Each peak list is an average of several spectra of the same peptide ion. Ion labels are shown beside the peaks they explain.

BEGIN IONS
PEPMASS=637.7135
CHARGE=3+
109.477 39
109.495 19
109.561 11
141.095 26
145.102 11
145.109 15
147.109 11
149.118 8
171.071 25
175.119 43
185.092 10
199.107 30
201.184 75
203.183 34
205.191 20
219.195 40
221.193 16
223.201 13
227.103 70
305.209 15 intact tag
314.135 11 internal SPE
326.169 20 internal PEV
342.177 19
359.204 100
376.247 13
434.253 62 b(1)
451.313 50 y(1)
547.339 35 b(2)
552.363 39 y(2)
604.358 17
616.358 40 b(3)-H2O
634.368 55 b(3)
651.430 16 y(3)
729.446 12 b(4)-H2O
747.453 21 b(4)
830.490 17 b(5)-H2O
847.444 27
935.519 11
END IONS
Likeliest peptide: (+304.21)-ELSLTSPEVVTK(+304.21) (confidence 99%)
Modified residues: an iTRAQ 8-plex tag on the N-terminus and an iTRAQ 8-plex tag on K12
Molecular formula: C71[13C]14H147N19[15N]2O27
Monoisotopic mass: 1910.1186 Da
Intensity explained: 36%
Bonds covered: 7 of 11
Protein: ERBB-3 BINDING PROTEIN 1 (EBP1, Q96327)
Protein positions: 11-22
Organism: Arabidopsis thaliana
Order taken from the database: T5-V9

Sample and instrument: Organism: Arabidopsis thaliana. Dissociation method: HCD.